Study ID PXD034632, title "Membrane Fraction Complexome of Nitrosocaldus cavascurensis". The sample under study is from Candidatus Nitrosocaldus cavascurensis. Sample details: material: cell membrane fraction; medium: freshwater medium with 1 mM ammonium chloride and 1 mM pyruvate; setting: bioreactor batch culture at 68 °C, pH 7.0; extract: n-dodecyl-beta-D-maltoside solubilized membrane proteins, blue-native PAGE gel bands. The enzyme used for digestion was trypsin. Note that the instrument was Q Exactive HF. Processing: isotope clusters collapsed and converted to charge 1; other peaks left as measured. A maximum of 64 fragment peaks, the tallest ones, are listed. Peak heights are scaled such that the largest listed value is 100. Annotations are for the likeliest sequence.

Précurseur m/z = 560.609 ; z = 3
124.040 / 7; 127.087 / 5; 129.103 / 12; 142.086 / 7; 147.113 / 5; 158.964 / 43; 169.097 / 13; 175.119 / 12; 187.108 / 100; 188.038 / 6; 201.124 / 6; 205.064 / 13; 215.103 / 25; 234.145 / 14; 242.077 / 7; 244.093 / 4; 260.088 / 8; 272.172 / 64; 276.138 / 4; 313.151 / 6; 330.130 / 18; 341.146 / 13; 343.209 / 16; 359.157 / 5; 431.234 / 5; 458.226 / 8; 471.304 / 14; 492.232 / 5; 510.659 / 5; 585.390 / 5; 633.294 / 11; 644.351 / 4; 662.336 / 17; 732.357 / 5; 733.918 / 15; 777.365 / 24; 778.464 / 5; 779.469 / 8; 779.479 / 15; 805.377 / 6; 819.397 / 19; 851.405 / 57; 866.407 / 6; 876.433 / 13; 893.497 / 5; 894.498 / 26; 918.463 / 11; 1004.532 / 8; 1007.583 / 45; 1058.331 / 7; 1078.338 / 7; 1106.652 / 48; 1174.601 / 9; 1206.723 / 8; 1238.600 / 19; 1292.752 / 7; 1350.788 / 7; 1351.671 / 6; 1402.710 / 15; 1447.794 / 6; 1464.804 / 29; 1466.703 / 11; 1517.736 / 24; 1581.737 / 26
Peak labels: 129.10 = y1-H2O, 147.11 = y1, 187.11 = a2, 215.10 = b2, 234.15 = y2, 330.13 = b3, 492.23 = y4, 662.34 = y6, 805.38 = b7
Assignment: VDDLSM[Oxidation]KVNGLEESK
Match confidence: 99%
Chemical formula: C69H118N18O28S; Share of listed intensity explained: 20%; Source protein: Uncharacterized protein (NCAV_1579, A0A2K5AT13); Location: 172-186; Organism: Candidatus Nitrosocaldus; Neutral mass: 1678.805 Da; Stretches of unproven order: V1-D2, L4-K7, V8-N9, G10-L11